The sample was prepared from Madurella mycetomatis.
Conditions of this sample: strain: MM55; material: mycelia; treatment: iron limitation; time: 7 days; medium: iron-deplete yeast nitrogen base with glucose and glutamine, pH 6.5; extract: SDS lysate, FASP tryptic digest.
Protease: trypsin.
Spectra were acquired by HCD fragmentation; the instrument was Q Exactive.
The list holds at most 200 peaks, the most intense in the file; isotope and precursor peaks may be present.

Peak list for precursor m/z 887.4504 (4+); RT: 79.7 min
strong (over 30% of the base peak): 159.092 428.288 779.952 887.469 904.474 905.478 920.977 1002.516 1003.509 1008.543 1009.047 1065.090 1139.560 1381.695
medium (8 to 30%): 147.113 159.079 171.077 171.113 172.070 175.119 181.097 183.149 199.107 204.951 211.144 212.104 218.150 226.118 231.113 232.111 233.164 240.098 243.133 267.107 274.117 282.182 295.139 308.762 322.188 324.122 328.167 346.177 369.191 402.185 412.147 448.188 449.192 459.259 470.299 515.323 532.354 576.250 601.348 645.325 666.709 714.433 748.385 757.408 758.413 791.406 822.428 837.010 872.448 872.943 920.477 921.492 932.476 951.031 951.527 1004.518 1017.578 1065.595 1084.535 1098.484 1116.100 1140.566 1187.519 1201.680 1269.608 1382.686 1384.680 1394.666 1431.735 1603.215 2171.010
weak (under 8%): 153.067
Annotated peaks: y1+ 147.113, y2+ 218.150, y4+ 428.288, y5+ 515.323, y9+ 1002.516, y10+ 1139.560, y12+ 1381.695, y16++ 920.477, b4+ 470.299, b7+ 757.408, b8+ 904.474, b9+ 1017.578, internal PLA 282.182, internal PTF-H2O 328.167, internal PTF 346.177, internal STC[+57.0215]V 448.188, internal PTFI 459.259, b8+ isotope 905.478, y16++ isotope 920.977, y10+ isotope 1140.566
Putative peptide: IDKLTGEFIESTC[+57.0215]VNPTFILEHPQMMSPLAK 0.90
Calculated monoisotopic mass: 3545.7608 Da
Backbone bonds with an ion: 12 of 30
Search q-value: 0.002
Specificity: one end was not made by the enzyme